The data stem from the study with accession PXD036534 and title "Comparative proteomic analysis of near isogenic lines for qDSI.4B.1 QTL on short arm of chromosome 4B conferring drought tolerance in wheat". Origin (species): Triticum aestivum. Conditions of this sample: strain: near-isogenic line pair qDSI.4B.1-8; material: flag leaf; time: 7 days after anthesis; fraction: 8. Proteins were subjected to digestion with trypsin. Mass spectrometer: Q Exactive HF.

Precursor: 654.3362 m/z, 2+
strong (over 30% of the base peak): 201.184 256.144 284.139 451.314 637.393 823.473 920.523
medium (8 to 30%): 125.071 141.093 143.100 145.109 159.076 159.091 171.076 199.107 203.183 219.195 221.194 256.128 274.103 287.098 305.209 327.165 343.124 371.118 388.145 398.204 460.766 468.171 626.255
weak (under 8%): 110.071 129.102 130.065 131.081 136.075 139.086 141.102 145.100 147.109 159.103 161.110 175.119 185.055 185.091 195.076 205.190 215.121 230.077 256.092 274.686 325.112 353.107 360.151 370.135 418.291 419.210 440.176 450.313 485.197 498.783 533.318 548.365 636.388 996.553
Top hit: TGDNPWWK[iTRAQ8plex] [0.99]
Molecular formula: C54[13C]7H86N15[15N]O16
Theoretical neutral mass: 1306.6613 Da
Matched intensity: 57%
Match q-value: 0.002
Neutral mass: 1306.658 Da
Interpreted peaks: 451.31 [y1], 637.39 [y2], 823.47 [y3], 920.52 [y4], 460.77 [y4++], 159.08 [b2], 274.10 [b3], 388.15 [b4], 485.20 [b5], 256.09 [b3-H2O], 370.14 [b4-H2O], 371.12 [b4-NH3], 468.17 [b5-NH3], 131.08 [a2], 360.15 [a4], 230.08 [DN internal], 256.14 [PW-CO internal], 284.14 [PW internal], 287.10 [GDN internal], 159.09 [imm(W)], 305.21 [intact tag]